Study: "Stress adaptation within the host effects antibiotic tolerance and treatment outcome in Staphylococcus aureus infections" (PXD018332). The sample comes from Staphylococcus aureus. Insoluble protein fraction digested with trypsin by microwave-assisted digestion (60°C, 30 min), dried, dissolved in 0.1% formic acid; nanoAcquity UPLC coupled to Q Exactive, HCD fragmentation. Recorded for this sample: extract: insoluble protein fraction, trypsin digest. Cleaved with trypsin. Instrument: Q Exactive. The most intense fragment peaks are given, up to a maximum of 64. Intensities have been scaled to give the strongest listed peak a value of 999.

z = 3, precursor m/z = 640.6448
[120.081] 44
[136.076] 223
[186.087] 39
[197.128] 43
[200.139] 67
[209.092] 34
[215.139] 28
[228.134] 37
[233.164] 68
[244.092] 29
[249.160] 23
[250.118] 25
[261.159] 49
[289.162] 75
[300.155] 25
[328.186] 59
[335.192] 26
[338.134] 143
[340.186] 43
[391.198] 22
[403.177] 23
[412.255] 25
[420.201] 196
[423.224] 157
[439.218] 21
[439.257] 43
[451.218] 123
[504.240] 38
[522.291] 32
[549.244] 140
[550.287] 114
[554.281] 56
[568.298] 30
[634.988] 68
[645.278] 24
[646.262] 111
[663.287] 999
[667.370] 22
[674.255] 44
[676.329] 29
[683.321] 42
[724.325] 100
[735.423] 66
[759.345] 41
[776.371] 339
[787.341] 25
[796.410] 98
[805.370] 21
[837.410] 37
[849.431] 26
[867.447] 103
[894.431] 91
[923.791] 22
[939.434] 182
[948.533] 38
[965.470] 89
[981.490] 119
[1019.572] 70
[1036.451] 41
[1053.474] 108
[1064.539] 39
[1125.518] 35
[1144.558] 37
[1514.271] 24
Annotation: 136.08 imm(Y), 186.09 internal AN, 200.14 internal IN-CO, 209.09 b2-H2O+, 228.13 internal IN, 244.09 internal NE, 289.16 y3+, 300.16 internal DLA, 328.19 internal IVD, 338.13 b3-H2O+, 340.19 internal PEI, 391.20 internal NYI, 403.18 y4-NH3+, 420.20 y4+, 439.26 internal PEIV, 451.22 b4-H2O+, 549.24 y5+, 550.29 b5-H2O+, 554.28 internal PEIVD, 568.30 b5+, 645.28 y6-H2O+, 646.26 y6-NH3+, 663.29 y6+, 667.37 internal PEIVDL, 683.32 b6+, 759.35 y7-NH3+, 776.37 y7+, 796.41 b7+, 849.43 b8-H2O+, 867.45 b8+, 939.43 y8+, 981.49 b9+, 1036.45 y9-NH3+, 1053.47 y9+, 1144.56 b10+
Best candidate: EPEIVDLANYINEMGGR (almost certain)
Modifications: none | Monoisotopic mass: 1918.9095 Da | Precursor mass error: +1.6 ppm | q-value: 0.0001 | Protein: UDP-N-acetylglucosamine 1-carboxyvinyltransferase 1 (murA1, Q931H5) | Taxon: Staphylococcus aureus | Measured neutral mass: 1918.913 Da | Order taken from the database: E1-V5, G15-R17